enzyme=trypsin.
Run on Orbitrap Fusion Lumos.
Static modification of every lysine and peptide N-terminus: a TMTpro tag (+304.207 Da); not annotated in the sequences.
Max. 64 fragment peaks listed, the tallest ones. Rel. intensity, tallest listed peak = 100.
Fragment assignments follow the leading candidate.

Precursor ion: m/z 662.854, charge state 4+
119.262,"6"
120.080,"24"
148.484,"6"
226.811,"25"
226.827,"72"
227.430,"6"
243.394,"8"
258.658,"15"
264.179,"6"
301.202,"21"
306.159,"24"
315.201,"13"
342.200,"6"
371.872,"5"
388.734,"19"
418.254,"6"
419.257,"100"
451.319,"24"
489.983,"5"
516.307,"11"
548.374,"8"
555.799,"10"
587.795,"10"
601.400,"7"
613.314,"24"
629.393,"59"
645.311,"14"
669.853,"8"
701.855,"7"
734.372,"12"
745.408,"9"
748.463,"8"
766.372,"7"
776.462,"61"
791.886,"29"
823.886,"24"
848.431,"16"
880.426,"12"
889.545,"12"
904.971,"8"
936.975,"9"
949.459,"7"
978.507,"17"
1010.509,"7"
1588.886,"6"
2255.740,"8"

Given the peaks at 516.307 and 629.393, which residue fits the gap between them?
The spacing comes out at 113.086. That corresponds to leucine or isoleucine (L/I), residue mass 113.084.

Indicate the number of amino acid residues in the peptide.
It has 17 residues.

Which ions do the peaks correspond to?
y2 +MR: 306.159
y7^2: 587.795
y8^2 +D: 645.311
y9^2 +I: 701.855
y10^2 +E: 766.372
y11^2 +D: 823.886
y12^2 +L: 880.426
y13^2 +L: 936.975
y14^2 +F: 1010.509
b1 +N: 419.257
b2 +P: 516.307
b3 +L: 629.393
b4 +F: 776.462
b5 +L: 889.545
y7-CH4SO^2: 555.799
y8-CH4SO^2: 613.314
y9-CH4SO^2: 669.853
y10-CH4SO^2: 734.372
y11-CH4SO^2: 791.886
y12-CH4SO^2: 848.431
y13-CH4SO^2: 904.971
y14-CH4SO^2: 978.507
a3: 601.400
a4: 748.463
int. LLD: 342.200
imm. F: 120.080

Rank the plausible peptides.
* NPLFLLDEIDKM(+15.99)SSDMR (0.95)

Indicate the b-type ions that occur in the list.
b1, b2, b3, b4 and b5.